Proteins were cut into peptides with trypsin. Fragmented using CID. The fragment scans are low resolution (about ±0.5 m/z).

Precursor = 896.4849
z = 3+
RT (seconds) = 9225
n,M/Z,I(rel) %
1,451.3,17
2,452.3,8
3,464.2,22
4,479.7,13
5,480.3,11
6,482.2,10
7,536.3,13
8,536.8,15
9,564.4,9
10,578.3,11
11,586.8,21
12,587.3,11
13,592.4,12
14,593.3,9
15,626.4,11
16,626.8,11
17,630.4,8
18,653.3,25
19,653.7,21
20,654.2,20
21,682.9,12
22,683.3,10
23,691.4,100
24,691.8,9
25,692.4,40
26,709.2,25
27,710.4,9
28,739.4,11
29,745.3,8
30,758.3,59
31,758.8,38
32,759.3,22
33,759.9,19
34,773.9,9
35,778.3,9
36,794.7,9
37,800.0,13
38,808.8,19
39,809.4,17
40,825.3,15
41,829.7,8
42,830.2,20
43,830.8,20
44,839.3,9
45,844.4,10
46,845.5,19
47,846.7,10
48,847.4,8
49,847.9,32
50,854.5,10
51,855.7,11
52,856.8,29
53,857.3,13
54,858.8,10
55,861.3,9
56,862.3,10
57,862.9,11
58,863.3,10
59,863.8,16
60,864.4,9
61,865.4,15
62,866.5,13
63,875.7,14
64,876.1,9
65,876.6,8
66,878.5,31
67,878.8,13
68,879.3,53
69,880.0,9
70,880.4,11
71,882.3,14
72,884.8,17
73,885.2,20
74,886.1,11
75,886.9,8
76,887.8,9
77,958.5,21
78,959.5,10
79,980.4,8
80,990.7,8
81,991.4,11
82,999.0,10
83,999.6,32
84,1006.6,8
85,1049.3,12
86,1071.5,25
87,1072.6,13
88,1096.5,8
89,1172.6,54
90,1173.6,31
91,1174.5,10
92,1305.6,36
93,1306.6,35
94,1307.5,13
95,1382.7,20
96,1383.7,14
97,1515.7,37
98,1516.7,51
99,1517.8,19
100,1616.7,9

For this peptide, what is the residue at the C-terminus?
R, that is, arginine.

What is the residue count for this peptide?
22 residues long.

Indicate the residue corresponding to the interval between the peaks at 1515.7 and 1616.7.
The difference is 101.0, which corresponds to threonine (T), residue mass 101.0.

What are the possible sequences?
(+304.21)-ETGVPGLLTPLPDLDGVYELER
Match confidence: firm, 99%

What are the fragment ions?
y5 at 709.2, y7 at 865.4, y8 at 980.4, y11 at 1305.6, y11 2+ at 653.3, y13 at 1515.7, y13 2+ at 758.3, y14 at 1616.7, y14 2+ at 808.8, y18 2+ at 999.0, b3 at 592.4, b4 at 691.4, b7 at 958.5, b9 at 1172.6, b11 at 1382.7, b11 2+ at 691.8, b14 2+ at 854.5, y7-H2O at 847.4, b6 or b14-H2O 2+ at 845.5, b8 or b18 2+ at 1071.5, y5 isotope at 710.4, b7 isotope at 959.5, b9 isotope at 1173.6, y11 isotope at 1306.6, b11 isotope at 1383.7

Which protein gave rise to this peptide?
2-(3-amino-3-carboxypropyl)histidine synthase subunit 2 (DPH2, Q9BQC3), residues 16 to 37.

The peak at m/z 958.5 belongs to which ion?
The ion at m/z 958.5 is b7, corresponding to the first 7 residues (ETGVPGL), charge 1+.

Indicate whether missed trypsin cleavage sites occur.
There are none.